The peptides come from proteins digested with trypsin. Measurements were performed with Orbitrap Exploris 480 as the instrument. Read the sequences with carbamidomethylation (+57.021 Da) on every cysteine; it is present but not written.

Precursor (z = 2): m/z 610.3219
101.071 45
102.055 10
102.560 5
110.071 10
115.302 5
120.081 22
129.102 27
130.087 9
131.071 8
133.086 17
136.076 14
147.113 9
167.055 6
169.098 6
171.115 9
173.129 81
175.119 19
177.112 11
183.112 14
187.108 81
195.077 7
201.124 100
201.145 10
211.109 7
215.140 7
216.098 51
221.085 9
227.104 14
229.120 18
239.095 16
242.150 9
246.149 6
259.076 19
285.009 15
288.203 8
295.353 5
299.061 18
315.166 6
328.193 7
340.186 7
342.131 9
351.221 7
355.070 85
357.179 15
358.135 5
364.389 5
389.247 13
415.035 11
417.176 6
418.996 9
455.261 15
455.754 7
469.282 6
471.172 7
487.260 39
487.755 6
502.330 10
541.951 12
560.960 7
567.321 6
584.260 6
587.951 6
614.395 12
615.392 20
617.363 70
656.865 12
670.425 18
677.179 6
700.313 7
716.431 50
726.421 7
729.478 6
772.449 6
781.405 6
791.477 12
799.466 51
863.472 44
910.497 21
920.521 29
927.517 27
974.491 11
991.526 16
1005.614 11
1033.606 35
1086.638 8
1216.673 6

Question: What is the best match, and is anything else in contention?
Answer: DLQM[Oxidation]VS[Formyl]LTLR
Match confidence: strong, 90%
Alternative assignments: none in contention

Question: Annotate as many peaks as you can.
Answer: 101.071: Q immonium, 175.119: y1+, 201.124: a2+, 211.109: b2-H2O+, 229.120: b2+, 288.203: y2+, 357.179: b3+, 389.247: y3+, 487.260: y8-H2O++, 487.755: y8-NH3++, 502.330: y4+, 617.363: y5+, 716.431: y6+, 799.466: y7-CH4SO+, 863.472: y7+, 974.491: y8-NH3+, 991.526: y8+

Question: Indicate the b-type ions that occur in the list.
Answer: b2 and b3.

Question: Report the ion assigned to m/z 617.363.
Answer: The signal at m/z 617.363 is annotated y5+: the last 5 residues (SLTLR), charge 1+.

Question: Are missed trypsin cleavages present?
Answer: Missed cleavages: none.

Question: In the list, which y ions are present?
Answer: y1, y2, y3, y4, y5, y6, y7 and y8.